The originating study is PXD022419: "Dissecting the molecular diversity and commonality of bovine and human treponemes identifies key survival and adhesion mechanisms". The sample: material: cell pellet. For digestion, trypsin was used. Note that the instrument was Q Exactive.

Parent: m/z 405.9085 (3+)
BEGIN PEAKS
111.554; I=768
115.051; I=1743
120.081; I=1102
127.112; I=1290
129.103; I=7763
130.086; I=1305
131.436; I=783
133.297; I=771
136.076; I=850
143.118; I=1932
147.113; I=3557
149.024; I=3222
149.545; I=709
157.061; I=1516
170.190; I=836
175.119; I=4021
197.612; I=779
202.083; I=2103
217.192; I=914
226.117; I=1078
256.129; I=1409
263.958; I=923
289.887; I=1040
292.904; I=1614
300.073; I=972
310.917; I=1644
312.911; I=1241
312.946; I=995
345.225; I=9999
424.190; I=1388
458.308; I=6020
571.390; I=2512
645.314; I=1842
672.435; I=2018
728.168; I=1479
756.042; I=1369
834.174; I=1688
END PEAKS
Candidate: SNVDKTLLGIR
Confidence: 0.99
Chemical formula: C52H94N16O17
Monoisotopic mass: 1214.6983 Da
Intensity explained: 38%
Bond coverage: 6 of 10
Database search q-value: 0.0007
From protein: Pyruvate, phosphate dikinase (HMPREF9195_01616, A0AA87NSD1)
Protein positions: 18-28
Residues the ladder does not order: S1-N2, V3-K5, G9-I10
Assignments: y1 +R 175.119, y3 +GI 345.225, y4 +L 458.308, y5 +L 571.390, y6 +T 672.435, b2 +SN 202.083, b6 645.314